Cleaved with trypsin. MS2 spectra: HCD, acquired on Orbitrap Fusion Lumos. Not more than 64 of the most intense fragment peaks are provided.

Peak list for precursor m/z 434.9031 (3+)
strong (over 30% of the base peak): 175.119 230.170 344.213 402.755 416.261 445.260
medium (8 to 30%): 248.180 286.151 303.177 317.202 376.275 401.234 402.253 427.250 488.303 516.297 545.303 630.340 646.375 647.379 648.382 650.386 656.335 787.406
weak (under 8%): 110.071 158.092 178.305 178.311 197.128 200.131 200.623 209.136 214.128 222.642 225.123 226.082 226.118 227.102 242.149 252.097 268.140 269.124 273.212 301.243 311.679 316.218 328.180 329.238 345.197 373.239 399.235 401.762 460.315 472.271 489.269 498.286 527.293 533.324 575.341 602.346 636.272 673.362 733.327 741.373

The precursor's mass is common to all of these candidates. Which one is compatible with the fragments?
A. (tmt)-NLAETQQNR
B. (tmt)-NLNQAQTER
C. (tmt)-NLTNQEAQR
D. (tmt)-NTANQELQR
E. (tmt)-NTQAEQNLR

It's D: (tmt)-NTANQELQR.

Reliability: firm
Ions assigned: b(2) = 445.260, intact tag = 230.170, b(1) = 344.213, y(3) = 416.261, y(1) = 175.119, b(3) = 516.297, y(2) = 303.177, y(2)-NH3 = 286.151, y(4) = 545.303, b(2)-H2O = 427.250, a(3) = 488.303, y(5)-NH3 = 656.335, b(4) = 630.340, y(6) = 787.406, y(5) = 673.362, a(1) = 316.218, b(3)-H2O = 498.286, int LQ = 242.149, b(5)-NH3 = 741.373, y(4)-H2O = 527.293, y(5)-H2O++ = 328.180, a(4) = 602.346, y(1)-NH3 = 158.092, y(3)-NH3 = 399.235